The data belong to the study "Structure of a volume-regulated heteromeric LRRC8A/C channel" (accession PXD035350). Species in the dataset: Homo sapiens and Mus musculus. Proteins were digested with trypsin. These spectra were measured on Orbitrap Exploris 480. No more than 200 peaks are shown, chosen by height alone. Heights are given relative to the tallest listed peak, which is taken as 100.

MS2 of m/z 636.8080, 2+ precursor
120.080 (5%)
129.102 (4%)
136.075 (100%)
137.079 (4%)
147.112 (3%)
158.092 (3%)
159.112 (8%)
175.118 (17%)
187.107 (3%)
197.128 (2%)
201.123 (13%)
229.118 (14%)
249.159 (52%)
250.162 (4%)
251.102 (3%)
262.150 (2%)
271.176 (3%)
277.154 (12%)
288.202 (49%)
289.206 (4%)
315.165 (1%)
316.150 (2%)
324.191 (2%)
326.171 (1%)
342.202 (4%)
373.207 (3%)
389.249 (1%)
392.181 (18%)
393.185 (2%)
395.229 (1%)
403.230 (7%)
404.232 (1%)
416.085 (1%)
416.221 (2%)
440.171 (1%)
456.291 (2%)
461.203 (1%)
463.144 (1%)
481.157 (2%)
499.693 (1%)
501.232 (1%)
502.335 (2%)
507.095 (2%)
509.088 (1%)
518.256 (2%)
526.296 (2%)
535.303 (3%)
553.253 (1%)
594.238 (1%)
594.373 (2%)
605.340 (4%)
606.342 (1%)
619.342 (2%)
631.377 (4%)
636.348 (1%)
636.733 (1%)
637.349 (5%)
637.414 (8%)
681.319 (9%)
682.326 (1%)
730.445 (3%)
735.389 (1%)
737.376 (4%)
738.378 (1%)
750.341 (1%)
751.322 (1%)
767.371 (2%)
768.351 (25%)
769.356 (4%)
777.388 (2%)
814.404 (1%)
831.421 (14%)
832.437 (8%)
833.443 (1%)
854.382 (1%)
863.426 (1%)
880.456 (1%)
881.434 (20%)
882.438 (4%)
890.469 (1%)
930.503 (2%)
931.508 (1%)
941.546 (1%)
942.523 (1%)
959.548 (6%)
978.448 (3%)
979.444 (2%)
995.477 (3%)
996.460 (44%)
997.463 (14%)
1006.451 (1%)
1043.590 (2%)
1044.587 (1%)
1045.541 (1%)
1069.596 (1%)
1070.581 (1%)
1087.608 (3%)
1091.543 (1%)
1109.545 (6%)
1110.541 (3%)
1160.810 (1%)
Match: YLDLSYN[Deamidated]DIR, 0.99
Chemical formula: C57H85N13O20; Calculated monoisotopic mass: 1271.6034 Da; Precursor error: -1.5 ppm; Matched intensity: 75%; Bond coverage: 9 of 9; Neutral mass: 1271.601 Da
Matched peaks: 136.075 [imm. Y], 137.079 [imm. Y isotope], 158.092 [y1-NH3], 175.118 [y1], 201.123 [int. LS], 229.118 [int. LD], 249.159 [a2], 250.162 [a2 isotope], 251.102 [int. SY], 271.176 [y2-NH3], 277.154 [b2], 288.202 [y2], 289.206 [y2 isotope], 316.150 [int. DLS], 342.202 [int. LDL], 392.181 [b3], 393.185 [b3 isotope], 403.230 [y3], 404.232 [y3 isotope], 481.157 [int. SYN[Deamidated]D], 501.232 [y4-NH3], 518.256 [y4], 681.319 [y5], 682.326 [y5 isotope], 750.341 [y6-H2O], 751.322 [y6-NH3], 768.351 [y6], 769.356 [y6 isotope], 863.426 [y7-H2O], 881.434 [y7], 882.438 [y7 isotope], 978.448 [y8-H2O], 979.444 [y8-H2O isotope], 996.460 [y8], 997.463 [y8 isotope], 1091.543 [y9-H2O], 1109.545 [y9], 1110.541 [y9 isotope]